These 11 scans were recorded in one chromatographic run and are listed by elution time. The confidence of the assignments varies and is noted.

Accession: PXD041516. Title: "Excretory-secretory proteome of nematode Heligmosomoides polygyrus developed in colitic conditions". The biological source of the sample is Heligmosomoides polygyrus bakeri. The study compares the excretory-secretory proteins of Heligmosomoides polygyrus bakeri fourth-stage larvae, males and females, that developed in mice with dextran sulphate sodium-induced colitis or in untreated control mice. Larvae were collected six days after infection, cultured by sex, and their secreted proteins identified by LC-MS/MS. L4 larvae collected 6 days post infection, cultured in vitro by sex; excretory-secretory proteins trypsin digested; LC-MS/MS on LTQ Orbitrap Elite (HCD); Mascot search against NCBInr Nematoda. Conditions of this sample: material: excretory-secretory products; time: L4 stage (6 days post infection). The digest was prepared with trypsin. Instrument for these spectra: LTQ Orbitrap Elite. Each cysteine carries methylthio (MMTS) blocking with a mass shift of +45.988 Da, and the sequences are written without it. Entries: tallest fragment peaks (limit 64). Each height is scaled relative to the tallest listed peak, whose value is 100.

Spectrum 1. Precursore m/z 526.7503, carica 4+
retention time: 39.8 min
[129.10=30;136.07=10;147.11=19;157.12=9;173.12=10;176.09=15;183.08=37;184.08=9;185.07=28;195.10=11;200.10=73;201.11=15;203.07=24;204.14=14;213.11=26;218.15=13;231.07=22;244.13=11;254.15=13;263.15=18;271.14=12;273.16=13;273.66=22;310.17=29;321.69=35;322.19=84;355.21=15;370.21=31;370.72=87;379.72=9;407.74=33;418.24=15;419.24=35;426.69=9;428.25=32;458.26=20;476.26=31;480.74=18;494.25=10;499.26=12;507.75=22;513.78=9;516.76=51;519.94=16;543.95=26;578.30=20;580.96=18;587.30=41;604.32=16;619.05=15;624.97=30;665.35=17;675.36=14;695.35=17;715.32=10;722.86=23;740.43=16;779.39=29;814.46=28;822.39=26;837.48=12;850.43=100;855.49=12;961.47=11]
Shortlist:
- DDNEGKDGVEETPIKEEAK isolated at M+1 - almost certain
Calculated monoisotopic mass: 2101.9651 Da; Explained intensity: 20%; Cleavages seen: 9 of 18; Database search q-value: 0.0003
Identified fragments:
| m/z | ion |
|---|---|
| 218.15 | y(2) |
| 604.32 | y(5) |
| 814.46 | y(7) |
| 407.74 | y(7)²⁺ |
| 458.26 | y(8)²⁺ |
| 587.30 | y(10)²⁺ |
| 665.35 | y(12)²⁺ |
| 722.86 | y(13)²⁺ |
| 543.95 | y(15)³⁺ |
| 624.97 | y(17)³⁺ |
| 129.10 | y(1)-H2O |
| 513.78 | y(9)-H2O²⁺ |
| 578.30 | y(10)-H2O²⁺ |

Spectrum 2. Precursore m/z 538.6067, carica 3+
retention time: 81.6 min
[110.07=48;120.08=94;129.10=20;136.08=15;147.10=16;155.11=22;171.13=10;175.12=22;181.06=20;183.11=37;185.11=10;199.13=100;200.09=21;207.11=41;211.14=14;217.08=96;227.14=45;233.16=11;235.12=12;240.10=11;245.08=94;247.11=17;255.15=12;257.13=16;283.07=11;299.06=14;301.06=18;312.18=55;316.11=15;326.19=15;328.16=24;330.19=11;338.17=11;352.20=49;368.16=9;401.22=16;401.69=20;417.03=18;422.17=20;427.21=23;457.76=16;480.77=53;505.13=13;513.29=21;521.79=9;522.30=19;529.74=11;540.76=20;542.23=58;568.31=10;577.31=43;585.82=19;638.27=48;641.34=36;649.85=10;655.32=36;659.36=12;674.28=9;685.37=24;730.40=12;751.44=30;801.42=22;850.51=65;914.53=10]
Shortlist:
- DEAQQQLAAHGLPHV - almost certain
Calculated monoisotopic mass: 1612.7958 Da; Precursor error: +1.5 ppm; Explained intensity: 32%; Cleavages seen: 11 of 14; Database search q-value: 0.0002
Identified fragments:
| m/z | ion |
|---|---|
| 255.15 | y(2) |
| 352.20 | y(3) |
| 522.30 | y(5) |
| 659.36 | y(6) |
| 330.19 | y(6)²⁺ |
| 730.40 | y(7) |
| 401.22 | y(8)²⁺ |
| 914.53 | y(9) |
| 521.79 | y(10)²⁺ |
| 585.82 | y(11)²⁺ |
| 649.85 | y(12)²⁺ |
| 685.37 | y(13)²⁺ |
| 245.08 | b(2) |
| 316.11 | b(3) |
| 577.31 | y(11)-NH3²⁺ |
| 641.34 | y(12)-NH3²⁺ |
| 217.08 | a(2) |
| 328.16 | internal-AQQ |
| 110.07 | imm. H |

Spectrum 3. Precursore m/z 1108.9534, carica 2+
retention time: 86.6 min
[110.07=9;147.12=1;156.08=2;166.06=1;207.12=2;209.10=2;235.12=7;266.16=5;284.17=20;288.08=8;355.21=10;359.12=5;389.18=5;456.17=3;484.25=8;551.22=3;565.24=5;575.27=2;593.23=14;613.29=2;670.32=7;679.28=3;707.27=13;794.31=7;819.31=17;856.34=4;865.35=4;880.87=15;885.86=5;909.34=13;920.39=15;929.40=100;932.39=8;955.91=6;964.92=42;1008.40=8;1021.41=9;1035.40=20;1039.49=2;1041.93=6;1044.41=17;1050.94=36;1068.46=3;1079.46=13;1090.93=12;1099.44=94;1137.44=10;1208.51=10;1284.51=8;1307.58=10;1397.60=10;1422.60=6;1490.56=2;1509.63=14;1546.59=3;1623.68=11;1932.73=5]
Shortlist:
- DGDAPHNSDVEFICGEEAHK isolated at M+1 - almost certain
Calculated monoisotopic mass: 2214.8946 Da; Explained intensity: 88%; Cleavages seen: 18 of 19; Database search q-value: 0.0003
Identified fragments:
| m/z | ion |
|---|---|
| 147.12 | y(1) |
| 284.17 | y(2) |
| 355.21 | y(3) |
| 484.25 | y(4) |
| 613.29 | y(5) |
| 670.32 | y(6) |
| 819.31 | y(7) |
| 932.39 | y(8) |
| 1079.46 | y(9) |
| 1208.51 | y(10) |
| 1307.58 | y(11) |
| 1422.60 | y(12) |
| 1509.63 | y(13) |
| 1623.68 | y(14) |
| 880.87 | y(15)²⁺ |
| 929.40 | y(16)²⁺ |
| 964.92 | y(17)²⁺ |
| 1050.94 | y(19)²⁺ |
| 288.08 | b(3) |
| 359.12 | b(4) |
| 456.17 | b(5) |
| 593.23 | b(6) |
| 707.27 | b(7) |
| 794.31 | b(8) |
| 909.34 | b(9) |
| 1008.40 | b(10) |
| 1137.44 | b(11) |
| 1284.51 | b(12) |
| 1397.60 | b(13) |
| 1546.59 | b(14) |
| 1932.73 | b(18) |
| 1035.40 | b(19)²⁺ |
| 266.16 | y(2)-H2O |
| 920.39 | y(16)-H2O²⁺ |
| 955.91 | y(17)-H2O²⁺ |
| 1041.93 | y(19)-H2O²⁺ |
| 565.24 | a(6) |
| 679.28 | a(7) |
| 1099.44 | prec-H2O²⁺ |
| 209.10 | internal-AH |
| 551.22 | internal-PHNSD |
| 110.07 | imm. H |

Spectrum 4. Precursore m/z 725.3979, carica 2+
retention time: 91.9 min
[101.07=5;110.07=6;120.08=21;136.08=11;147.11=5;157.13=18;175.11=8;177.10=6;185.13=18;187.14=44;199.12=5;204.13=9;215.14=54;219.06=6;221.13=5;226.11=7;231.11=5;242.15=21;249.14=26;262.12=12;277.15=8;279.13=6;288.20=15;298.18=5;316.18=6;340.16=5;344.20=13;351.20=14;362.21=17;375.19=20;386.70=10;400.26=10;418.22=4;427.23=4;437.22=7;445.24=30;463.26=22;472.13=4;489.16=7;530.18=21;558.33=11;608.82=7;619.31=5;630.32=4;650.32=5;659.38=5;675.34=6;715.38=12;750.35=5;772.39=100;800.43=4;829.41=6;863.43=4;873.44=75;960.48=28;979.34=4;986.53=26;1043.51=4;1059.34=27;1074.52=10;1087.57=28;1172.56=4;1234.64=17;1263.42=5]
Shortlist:
- TLFTITPGSEQVR isolated at M+1 - highly likely
Calculated monoisotopic mass: 1447.7671 Da; Explained intensity: 55%; Cleavages seen: 6 of 12; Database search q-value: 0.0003
Identified fragments:
| m/z | ion |
|---|---|
| 675.34 | y(6) |
| 772.39 | y(7) |
| 386.70 | y(7)²⁺ |
| 873.44 | y(8) |
| 437.22 | y(8)²⁺ |
| 986.53 | y(9) |
| 1087.57 | y(10) |
| 1234.64 | y(11) |
| 215.14 | b(2) |
| 362.21 | b(3) |
| 463.26 | b(4) |
| 608.82 | y(11)-H2O²⁺ |
| 344.20 | b(3)-H2O |
| 445.24 | b(4)-H2O |
| 558.33 | b(5)-H2O |
| 659.38 | b(6)-H2O |
| 187.14 | a(2) |
| 298.18 | internal-TIT-H2O |
| 316.18 | internal-TIT |
| 101.07 | imm. Q |
| 120.08 | imm. F |

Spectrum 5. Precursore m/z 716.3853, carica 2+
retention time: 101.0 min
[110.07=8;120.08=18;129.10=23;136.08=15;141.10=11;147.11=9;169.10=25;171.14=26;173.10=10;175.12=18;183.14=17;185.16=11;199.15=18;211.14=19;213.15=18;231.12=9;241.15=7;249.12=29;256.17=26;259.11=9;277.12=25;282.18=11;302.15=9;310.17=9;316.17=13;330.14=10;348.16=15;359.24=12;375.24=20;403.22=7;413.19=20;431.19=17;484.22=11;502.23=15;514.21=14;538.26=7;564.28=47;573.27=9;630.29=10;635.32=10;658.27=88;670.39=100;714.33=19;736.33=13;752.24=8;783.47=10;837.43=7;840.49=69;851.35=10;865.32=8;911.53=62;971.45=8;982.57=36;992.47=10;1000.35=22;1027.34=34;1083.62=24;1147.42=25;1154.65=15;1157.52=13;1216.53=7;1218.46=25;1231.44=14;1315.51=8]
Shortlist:
- EFATAAGIPVDALR isolated at M+1 - almost certain
Calculated monoisotopic mass: 1429.7565 Da; Explained intensity: 40%; Cleavages seen: 8 of 13; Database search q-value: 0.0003
Identified fragments:
| m/z | ion |
|---|---|
| 359.24 | y(3) |
| 670.39 | y(6) |
| 783.47 | y(7) |
| 840.49 | y(8) |
| 911.53 | y(9) |
| 982.57 | y(10) |
| 1083.62 | y(11) |
| 1154.65 | y(12) |
| 277.12 | b(2) |
| 348.16 | b(3) |
| 330.14 | b(3)-H2O |
| 431.19 | b(4)-H2O |
| 502.23 | b(5)-H2O |
| 573.27 | b(6)-H2O |
| 630.29 | b(7)-H2O |
| 249.12 | a(2) |
| 211.14 | internal-IP |
| 120.08 | imm. F |

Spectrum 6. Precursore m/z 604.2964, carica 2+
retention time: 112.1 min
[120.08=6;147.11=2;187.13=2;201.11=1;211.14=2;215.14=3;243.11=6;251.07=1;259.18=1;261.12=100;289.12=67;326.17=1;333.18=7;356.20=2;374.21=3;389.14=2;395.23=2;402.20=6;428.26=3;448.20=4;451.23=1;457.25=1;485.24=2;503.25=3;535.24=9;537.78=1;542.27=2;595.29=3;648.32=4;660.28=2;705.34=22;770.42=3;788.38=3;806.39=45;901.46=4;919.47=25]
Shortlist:
- [+26.0157]-DFLTGLSDADK - more likely than not
Identified fragments:
| m/z | ion |
|---|---|
| 147.11 | y(1) |
| 333.18 | y(3) |
| 448.20 | y(4) |
| 535.24 | y(5) |
| 648.32 | y(6) |
| 705.34 | y(7) |
| 806.39 | y(8) |
| 919.47 | y(9) |
| 289.12 | b(2) |
| 402.20 | b(3) |
| 503.25 | b(4) |
| 788.38 | y(8)-H2O |
| 901.46 | y(9)-H2O |
| 485.24 | b(4)-H2O |
| 261.12 | a(2) |
| 374.21 | a(3) |
| 595.29 | prec-H2O²⁺ |
| 215.14 | internal-LT |
| 120.08 | imm. F |

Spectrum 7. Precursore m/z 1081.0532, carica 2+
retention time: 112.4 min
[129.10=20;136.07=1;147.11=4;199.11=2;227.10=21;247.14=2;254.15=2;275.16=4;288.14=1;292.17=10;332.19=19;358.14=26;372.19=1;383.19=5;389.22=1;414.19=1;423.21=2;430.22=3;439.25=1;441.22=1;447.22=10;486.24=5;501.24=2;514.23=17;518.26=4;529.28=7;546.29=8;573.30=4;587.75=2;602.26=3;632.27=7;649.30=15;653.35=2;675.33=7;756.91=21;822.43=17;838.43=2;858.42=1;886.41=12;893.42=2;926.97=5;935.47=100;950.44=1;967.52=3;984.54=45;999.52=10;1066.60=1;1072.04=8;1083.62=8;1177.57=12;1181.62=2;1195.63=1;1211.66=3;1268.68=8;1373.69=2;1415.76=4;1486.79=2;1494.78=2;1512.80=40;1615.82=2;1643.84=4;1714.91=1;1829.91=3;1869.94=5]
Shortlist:
- YKPEMPFGQVPVLEVDGQK - more likely than not
Identified fragments:
| m/z | ion |
|---|---|
| 332.19 | y(3) |
| 447.22 | y(4) |
| 546.29 | y(5) |
| 675.33 | y(6) |
| 984.54 | y(9) |
| 1211.66 | y(11) |
| 1268.68 | y(12) |
| 1415.76 | y(13) |
| 1512.80 | y(14) |
| 756.91 | y(14)²⁺ |
| 1643.84 | y(15) |
| 822.43 | y(15)²⁺ |
| 1869.94 | y(17) |
| 935.47 | y(17)²⁺ |
| 999.52 | y(18)²⁺ |
| 292.17 | b(2) |
| 389.22 | b(3) |
| 518.26 | b(4) |
| 649.30 | b(5) |
| 893.42 | b(7) |
| 950.44 | b(8) |
| 1177.57 | b(10) |
| 1373.69 | b(12) |
| 1486.79 | b(13) |
| 1615.82 | b(14) |
| 1829.91 | b(16) |
| 129.10 | y(1)-H2O |
| 1494.78 | y(14)-H2O |
| 926.97 | y(17)-NH3²⁺ |
| 372.19 | b(3)-NH3 |
| 632.27 | b(5)-NH3 |
| 1072.04 | prec-H2O²⁺ |
| 199.11 | internal-PE-CO |
| 227.10 | internal-PE |
| 358.14 | internal-PEM |
| 439.25 | internal-PVLE |
| 486.24 | internal-KPEM |
| 529.28 | internal-PFGQV |
| 602.26 | internal-PEMPF |
| 653.35 | internal-PVLEVD |
| 136.07 | imm. Y |

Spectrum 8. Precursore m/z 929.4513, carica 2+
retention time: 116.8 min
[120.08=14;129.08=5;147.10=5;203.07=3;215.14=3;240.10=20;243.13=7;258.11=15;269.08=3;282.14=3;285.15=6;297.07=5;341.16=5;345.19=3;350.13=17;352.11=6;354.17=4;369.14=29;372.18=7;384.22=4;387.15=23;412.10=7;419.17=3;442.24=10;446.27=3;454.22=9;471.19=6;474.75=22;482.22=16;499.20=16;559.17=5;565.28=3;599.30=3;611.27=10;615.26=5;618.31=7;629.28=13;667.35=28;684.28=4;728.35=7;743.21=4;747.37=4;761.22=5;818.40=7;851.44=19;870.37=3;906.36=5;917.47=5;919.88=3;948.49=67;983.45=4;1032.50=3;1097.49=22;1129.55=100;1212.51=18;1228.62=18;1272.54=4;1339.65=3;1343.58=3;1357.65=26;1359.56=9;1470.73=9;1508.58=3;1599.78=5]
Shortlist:
- EQEIEVPDVAEGDWIK isolated at M+1 - almost certain
Calculated monoisotopic mass: 1855.8840 Da; Explained intensity: 46%; Cleavages seen: 10 of 15; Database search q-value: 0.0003
Identified fragments:
| m/z | ion |
|---|---|
| 446.27 | y(3) |
| 747.37 | y(6) |
| 818.40 | y(7) |
| 917.47 | y(8) |
| 1032.50 | y(9) |
| 1129.55 | y(10) |
| 565.28 | y(10)²⁺ |
| 1228.62 | y(11) |
| 1357.65 | y(12) |
| 1470.73 | y(13) |
| 1599.78 | y(14) |
| 258.11 | b(2) |
| 387.15 | b(3) |
| 629.28 | b(5) |
| 728.35 | b(6) |
| 1339.65 | y(12)-H2O |
| 240.10 | b(2)-H2O |
| 369.14 | b(3)-H2O |
| 482.22 | b(4)-H2O |
| 611.27 | b(5)-H2O |
| 243.13 | internal-EI |

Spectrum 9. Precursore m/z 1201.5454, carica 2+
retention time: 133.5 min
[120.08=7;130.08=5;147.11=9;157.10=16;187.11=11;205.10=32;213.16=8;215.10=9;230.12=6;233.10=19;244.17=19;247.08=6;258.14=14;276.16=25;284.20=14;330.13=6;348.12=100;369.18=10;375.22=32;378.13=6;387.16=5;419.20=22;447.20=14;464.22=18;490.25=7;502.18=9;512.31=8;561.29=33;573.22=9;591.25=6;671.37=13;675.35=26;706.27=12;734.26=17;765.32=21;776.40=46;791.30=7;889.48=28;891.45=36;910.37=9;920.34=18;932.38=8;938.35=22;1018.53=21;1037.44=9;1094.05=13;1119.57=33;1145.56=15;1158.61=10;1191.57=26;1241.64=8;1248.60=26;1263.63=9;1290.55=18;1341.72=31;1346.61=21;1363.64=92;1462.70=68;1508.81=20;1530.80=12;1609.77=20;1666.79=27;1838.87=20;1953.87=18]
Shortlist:
- TMDVDGDGFVDETELTNWVEK isolated at M+2 - highly likely
Calculated monoisotopic mass: 2399.0475 Da; Explained intensity: 65%; Cleavages seen: 17 of 20; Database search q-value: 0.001
Identified fragments:
| m/z | ion |
|---|---|
| 147.11 | y(1) |
| 276.16 | y(2) |
| 375.22 | y(3) |
| 675.35 | y(5) |
| 776.40 | y(6) |
| 889.48 | y(7) |
| 1018.53 | y(8) |
| 1119.57 | y(9) |
| 1248.60 | y(10) |
| 1363.64 | y(11) |
| 1462.70 | y(12) |
| 1609.77 | y(13) |
| 1666.79 | y(14) |
| 1838.87 | y(16) |
| 1953.87 | y(17) |
| 233.10 | b(2) |
| 348.12 | b(3) |
| 447.20 | b(4) |
| 734.26 | b(7) |
| 791.30 | b(8) |
| 938.35 | b(9) |
| 1037.44 | b(10) |
| 130.08 | y(1)-NH3 |
| 258.14 | y(2)-H2O |
| 1346.61 | y(11)-NH3 |
| 920.34 | b(9)-H2O |
| 205.10 | a(2) |
| 419.20 | a(4) |
| 706.27 | a(7) |
| 247.08 | internal-MD |
| 330.13 | internal-DVD |
| 120.08 | imm. F |

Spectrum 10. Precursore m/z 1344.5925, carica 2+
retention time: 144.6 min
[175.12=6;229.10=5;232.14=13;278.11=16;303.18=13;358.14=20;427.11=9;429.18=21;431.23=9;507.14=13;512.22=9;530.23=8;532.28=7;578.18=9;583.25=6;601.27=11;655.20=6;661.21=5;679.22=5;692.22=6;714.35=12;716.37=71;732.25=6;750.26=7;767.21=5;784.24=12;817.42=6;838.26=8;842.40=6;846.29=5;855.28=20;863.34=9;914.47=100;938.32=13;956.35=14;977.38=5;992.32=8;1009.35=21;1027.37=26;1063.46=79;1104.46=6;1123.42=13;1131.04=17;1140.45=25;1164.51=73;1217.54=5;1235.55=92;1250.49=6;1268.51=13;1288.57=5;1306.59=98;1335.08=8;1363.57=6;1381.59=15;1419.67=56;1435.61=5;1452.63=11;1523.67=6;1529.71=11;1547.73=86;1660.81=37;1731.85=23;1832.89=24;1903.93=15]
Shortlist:
- YNCPMEATAIQLAATCPTPSTQAGR isolated at M+1 - almost certain
Calculated monoisotopic mass: 2686.1682 Da; Explained intensity: 91%; Cleavages seen: 21 of 24; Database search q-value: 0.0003
Identified fragments:
| m/z | ion |
|---|---|
| 175.12 | y(1) |
| 232.14 | y(2) |
| 303.18 | y(3) |
| 431.23 | y(4) |
| 532.28 | y(5) |
| 716.37 | y(7) |
| 817.42 | y(8) |
| 914.47 | y(9) |
| 1063.46 | y(10) |
| 1164.51 | y(11) |
| 1235.55 | y(12) |
| 1306.59 | y(13) |
| 1419.67 | y(14) |
| 1547.73 | y(15) |
| 1660.81 | y(16) |
| 1731.85 | y(17) |
| 1832.89 | y(18) |
| 1903.93 | y(19) |
| 1131.04 | y(22)²⁺ |
| 278.11 | b(2) |
| 427.11 | b(3) |
| 655.20 | b(5) |
| 784.24 | b(6) |
| 855.28 | b(7) |
| 1027.37 | b(9) |
| 1140.45 | b(10) |
| 1268.51 | b(11) |
| 1381.59 | b(12) |
| 1452.63 | b(13) |
| 1523.67 | b(14) |
| 1217.54 | y(12)-H2O |
| 1288.57 | y(13)-H2O |
| 1529.71 | y(15)-H2O |
| 507.14 | b(4)-NH3 |
| 767.21 | b(6)-NH3 |
| 838.26 | b(7)-NH3 |
| 938.32 | b(8)-H2O |
| 1009.35 | b(9)-H2O |
| 1123.42 | b(10)-NH3 |
| 1250.49 | b(11)-H2O |
| 1363.57 | b(12)-H2O |
| 1435.61 | b(13)-NH3 |
| 1335.08 | prec-H2O²⁺ |
| 229.10 | internal-PM |
| 358.14 | internal-PME |
| 429.18 | internal-PMEA |
| 530.23 | internal-PMEAT |
| 601.27 | internal-PMEATA |

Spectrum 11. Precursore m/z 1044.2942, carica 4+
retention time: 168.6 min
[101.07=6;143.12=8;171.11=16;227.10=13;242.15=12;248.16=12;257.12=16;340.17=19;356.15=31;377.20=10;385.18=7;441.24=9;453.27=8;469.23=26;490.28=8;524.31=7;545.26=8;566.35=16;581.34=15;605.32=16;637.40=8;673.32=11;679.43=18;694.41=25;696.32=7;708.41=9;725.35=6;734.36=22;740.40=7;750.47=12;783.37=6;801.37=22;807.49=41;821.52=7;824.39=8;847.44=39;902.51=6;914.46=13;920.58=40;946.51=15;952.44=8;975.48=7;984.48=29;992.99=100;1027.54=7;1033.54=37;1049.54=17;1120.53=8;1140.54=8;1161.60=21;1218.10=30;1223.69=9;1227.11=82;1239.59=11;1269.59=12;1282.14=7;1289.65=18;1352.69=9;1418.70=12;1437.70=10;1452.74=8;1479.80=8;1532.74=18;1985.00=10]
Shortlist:
- AVAPEILLISESLQQQPEEIPQNLNEQQSVLEDLETK isolated at M+1 - almost certain
Calculated monoisotopic mass: 4172.1376 Da; Explained intensity: 71%; Cleavages seen: 21 of 36; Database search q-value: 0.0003
Identified fragments:
| m/z | ion |
|---|---|
| 248.16 | y(2) |
| 377.20 | y(3) |
| 490.28 | y(4) |
| 605.32 | y(5) |
| 734.36 | y(6) |
| 847.44 | y(7) |
| 946.51 | y(8) |
| 1033.54 | y(9) |
| 1161.60 | y(10) |
| 1289.65 | y(11) |
| 1418.70 | y(12) |
| 1532.74 | y(13) |
| 1985.00 | y(17) |
| 992.99 | y(17)²⁺ |
| 1049.54 | y(18)²⁺ |
| 1227.11 | y(21)²⁺ |
| 171.11 | b(2) |
| 242.15 | b(3) |
| 694.41 | b(7) |
| 807.49 | b(8) |
| 920.58 | b(9) |
| 1223.69 | b(12) |
| 984.48 | y(17)-NH3²⁺ |
| 1218.10 | y(21)-H2O²⁺ |
| 1282.14 | y(22)-H2O²⁺ |
| 143.12 | a(2) |
| 227.10 | internal-PE |
| 257.12 | internal-QQ |
| 356.15 | internal-PEE |
| 385.18 | internal-QQQ |
| 453.27 | internal-PEIL |
| 469.23 | internal-PEEI |
| 101.07 | imm. Q |